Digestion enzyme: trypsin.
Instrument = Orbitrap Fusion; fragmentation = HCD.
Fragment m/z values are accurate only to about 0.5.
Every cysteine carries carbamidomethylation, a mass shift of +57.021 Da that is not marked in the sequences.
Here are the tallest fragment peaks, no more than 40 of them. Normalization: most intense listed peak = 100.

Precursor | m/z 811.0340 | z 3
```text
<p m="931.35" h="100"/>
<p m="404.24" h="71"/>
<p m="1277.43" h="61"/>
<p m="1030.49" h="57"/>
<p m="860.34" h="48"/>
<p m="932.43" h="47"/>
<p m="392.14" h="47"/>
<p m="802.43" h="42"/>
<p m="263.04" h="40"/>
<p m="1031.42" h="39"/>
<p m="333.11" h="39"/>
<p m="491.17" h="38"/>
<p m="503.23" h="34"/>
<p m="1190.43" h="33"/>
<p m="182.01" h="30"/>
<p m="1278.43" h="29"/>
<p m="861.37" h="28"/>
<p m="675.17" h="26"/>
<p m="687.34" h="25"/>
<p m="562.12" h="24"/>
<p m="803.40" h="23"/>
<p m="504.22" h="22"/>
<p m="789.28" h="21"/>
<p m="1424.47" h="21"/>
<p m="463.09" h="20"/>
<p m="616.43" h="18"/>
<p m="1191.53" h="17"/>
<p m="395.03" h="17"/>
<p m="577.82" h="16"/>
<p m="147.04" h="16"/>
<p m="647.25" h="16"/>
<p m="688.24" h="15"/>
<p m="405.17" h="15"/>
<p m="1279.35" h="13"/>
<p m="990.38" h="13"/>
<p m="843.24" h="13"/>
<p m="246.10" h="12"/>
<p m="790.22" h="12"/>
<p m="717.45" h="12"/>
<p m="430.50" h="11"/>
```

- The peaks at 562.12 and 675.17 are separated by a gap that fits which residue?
  For a gap of 113.05, the match is leucine or isoleucine (L/I), with residue mass 113.08.

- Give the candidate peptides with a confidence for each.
  * DM[+15.9949]EVALNAFM[+15.9949]SCVEDALVAGEK | 99%

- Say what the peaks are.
  y1 147.04, b4++ 246.10, b2 263.04, y3 333.11, b3 392.14, y4 404.24, y4 isotope 405.17, a4 463.09, b4 491.17, y5 503.23, b5 562.12, b10++ 577.82, y6 616.43, a6 647.25, b6 675.17, y7 687.34, b7 789.28, b7 isotope 790.22, y8 802.43, y8 isotope 803.40, b8-NH3 843.24, b8 860.34, b8 isotope 861.37, y9 931.35, y9 isotope 932.43, b9-NH3 990.38, y10 1030.49, y10 isotope 1031.42, y11 1190.43, y11 isotope 1191.53, y12 1277.43, y12 isotope 1278.43, y13 1424.47

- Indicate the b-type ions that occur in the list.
  b2, b3, b4, b5, b6, b7, b8 and b10.

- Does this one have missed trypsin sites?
  Missed cleavages: none.

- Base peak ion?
  mz=931.35; ion=y9; description=the last 9 residues (EDALVAGEK), charge 1+

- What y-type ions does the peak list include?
  y1, y3, y4, y5, y6, y7, y8, y9, y10, y11, y12 and y13.